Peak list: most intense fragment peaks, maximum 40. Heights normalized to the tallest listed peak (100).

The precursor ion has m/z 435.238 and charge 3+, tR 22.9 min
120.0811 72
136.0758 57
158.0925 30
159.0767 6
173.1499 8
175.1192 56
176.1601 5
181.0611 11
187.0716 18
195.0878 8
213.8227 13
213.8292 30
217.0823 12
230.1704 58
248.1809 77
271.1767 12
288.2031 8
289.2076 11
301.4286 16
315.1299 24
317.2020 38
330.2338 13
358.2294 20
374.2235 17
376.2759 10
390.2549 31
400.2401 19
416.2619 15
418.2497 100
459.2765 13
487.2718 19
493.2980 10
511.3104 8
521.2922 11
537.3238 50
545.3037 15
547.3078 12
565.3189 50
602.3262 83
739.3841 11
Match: (+229.16)-STFHGEQLR (confidence 0.99)
Chemical formula: C54[13C]4H91N16[15N]O17
Theoretical neutral mass: 1302.6883 Da
Explained intensity: 68%
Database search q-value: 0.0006
Neutral mass: 1302.692 Da
Order not fixed by the main ion series: none
Marked peaks: 120.0811 = imm F | 158.0925 = y1-17 | 159.0767 = internal-GE-28 | 175.1192 = y1 | 187.0716 = internal-GE | 195.0878 = internal-HG | 230.1704 = tag ion | 271.1767 = y2-17 | 288.2031 = y2 | 289.2076 = a1 | 315.1299 = internal-GEQ | 317.2020 = b1 | 390.2549 = a2 | 400.2401 = b2-18 | 416.2619 = y3 | 418.2497 = b2 | 537.3238 = a3 | 545.3037 = y4 | 547.3078 = b3-18 | 565.3189 = b3 | 602.3262 = y5 | 739.3841 = y6

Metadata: Material from Mus musculus was analysed. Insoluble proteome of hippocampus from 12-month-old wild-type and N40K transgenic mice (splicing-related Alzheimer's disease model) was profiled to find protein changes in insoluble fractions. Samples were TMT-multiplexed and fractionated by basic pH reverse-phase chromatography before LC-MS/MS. Sample details: run type: fraction series; material: hippocampus; time: 12 months of age; extract: RIPA-insoluble fraction (8 M urea, 2% SDS); tmt mix: wild type and N40K transgenic; fraction: 36. Digestion: trypsin. Instrument used: Q Exactive HF. Fragmentation used: HCD.